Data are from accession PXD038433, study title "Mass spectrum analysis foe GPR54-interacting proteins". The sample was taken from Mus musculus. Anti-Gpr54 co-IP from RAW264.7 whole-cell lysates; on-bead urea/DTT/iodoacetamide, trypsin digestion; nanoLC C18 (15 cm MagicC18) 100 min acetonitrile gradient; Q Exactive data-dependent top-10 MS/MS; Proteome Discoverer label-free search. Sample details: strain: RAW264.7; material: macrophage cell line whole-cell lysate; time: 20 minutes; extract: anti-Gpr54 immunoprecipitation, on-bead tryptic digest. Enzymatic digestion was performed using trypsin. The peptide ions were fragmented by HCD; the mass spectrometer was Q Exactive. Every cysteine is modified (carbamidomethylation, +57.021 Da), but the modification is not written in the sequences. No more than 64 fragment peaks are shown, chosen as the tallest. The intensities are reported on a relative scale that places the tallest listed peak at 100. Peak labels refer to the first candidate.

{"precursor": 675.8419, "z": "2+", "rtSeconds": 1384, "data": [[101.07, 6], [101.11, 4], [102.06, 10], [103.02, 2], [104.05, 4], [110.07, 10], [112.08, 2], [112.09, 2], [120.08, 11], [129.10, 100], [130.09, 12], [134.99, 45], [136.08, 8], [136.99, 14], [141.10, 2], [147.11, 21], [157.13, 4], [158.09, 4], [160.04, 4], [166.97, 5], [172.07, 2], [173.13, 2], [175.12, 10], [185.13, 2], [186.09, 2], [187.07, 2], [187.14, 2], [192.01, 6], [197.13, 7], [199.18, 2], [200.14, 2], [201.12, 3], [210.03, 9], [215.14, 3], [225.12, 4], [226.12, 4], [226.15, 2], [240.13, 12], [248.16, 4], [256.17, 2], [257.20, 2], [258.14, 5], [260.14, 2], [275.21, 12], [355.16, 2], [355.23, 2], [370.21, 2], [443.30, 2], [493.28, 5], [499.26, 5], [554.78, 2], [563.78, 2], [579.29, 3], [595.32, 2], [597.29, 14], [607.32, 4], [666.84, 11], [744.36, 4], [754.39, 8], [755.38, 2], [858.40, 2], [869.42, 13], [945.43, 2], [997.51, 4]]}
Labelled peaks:
147.11: y1 +K
275.21: y2 +K
493.28: y4 +SM
607.32: y5 +N
754.39: y6 +F
869.42: y7 +D
997.51: y8 +K
499.26: y8^2
563.78: y9^2 +E
225.12: b2 +(-17.03)-QL
597.29: b5 +EKD
744.36: b6 +F
858.40: b7 +N
945.43: b8 +S
129.10: y1-H2O
130.09: y1-NH3
257.20: y2-H2O
554.78: y9-H2O^2
197.13: a2
666.84: p-H2O^2
101.07: immonium Q
101.11: immonium K
102.06: immonium E
104.05: immonium M
120.08: immonium F
Peptide matches: {"(-17.03)-QLEKDFNSMKK": 0.99}
Chemical formula: C59H95N15O19S | Calculated mass: 1349.6649 Da | Intensity explained: 58% | Bonds covered: 9 of 10 | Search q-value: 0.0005 | Source protein: Large ribosomal subunit protein uL3 (Rpl3, P27659) | Residues: 145-155 | Observed mass: 1349.669 Da